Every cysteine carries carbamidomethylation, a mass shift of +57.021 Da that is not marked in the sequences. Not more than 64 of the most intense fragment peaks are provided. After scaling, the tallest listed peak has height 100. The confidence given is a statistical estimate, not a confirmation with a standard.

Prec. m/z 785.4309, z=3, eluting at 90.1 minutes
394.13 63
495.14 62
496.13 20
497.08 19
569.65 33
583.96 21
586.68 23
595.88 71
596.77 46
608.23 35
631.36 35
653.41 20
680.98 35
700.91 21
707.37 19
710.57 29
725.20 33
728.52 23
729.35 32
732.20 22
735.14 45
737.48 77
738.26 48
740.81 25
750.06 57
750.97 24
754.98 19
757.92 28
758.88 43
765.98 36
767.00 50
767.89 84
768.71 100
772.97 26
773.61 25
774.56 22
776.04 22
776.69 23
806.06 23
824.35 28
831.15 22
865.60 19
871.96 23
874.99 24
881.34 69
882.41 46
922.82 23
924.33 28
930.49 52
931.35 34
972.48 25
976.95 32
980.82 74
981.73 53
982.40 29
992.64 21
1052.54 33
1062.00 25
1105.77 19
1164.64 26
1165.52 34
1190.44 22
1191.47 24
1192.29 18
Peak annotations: 394.13 y(3) +CSK, 495.14 y(4) +T, 608.23 y(5) +I, 824.35 y(7) +SE, 881.34 y(8) +G, 1190.44 y(11) +PVL, 595.88 y(11)^2+, 1062.00 y(20)^2+, 1164.64 b(11), 680.98 b(13)^2+ +PV, 765.98 b(15)^2+ +LG, 930.49 b(18)^2+ +SEI, 728.52 b(14)-18^2+, 631.36 y(12)^2+ or b(12)^2+, 737.48 b(14)^2+ or y(6), 496.13 y(4) 13C, 882.41 y(8) 13C
Possible identities:
1. MTILHAISLLAPVLGSEITCSK, 99%
Mods: only the fixed ones
Elemental formula: C104H180N26O31S2
Error: -1.7 ppm
Intensity explained: 32%
Backbone bonds with an ion: 8 of 21
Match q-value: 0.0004
Precursor neutral mass: 2353.271 Da

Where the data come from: Proteins were cut into peptides with trypsin. The spectra were recorded with CID fragmentation. Fragments were measured at unit resolution, so match them within 0.5 m/z.